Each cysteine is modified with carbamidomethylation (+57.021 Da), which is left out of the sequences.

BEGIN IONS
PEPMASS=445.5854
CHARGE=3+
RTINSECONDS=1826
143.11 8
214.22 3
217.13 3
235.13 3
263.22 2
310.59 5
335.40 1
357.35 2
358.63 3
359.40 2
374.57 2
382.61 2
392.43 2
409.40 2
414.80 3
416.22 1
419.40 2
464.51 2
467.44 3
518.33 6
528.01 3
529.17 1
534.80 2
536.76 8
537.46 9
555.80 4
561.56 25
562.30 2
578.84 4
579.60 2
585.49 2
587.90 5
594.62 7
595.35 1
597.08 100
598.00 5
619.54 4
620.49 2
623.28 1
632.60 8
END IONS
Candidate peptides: {"AAASTSVKPIFSR": "almost certain"}
Mods: none | Molecular formula: C59H99N17O18 | Error: -0.8 ppm | Bonds covered: 7 of 12
Peak assignments: 409.40 = y3, 619.54 = y5, 467.44 = y8^2, 561.56 = y10^2, 597.08 = y11^2, 632.60 = y12^2, 143.11 = b2, 214.22 = b3, 537.46 = b11^2, 620.49 = y5 13C

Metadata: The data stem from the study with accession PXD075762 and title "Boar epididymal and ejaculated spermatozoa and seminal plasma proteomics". The material is from Sus scrofa domesticus. The sample: strain: Pietrain; material: ejaculated spermatozoa; health: mature fertile; fraction: gel band 18; extract: SDS extraction, SDS-PAGE in-gel tryptic digest. Proteolytic enzyme: trypsin. Mass spectrometer LTQ Orbitrap Velos, fragmentation CID. MS2 resolution: low (0.5 m/z tolerance).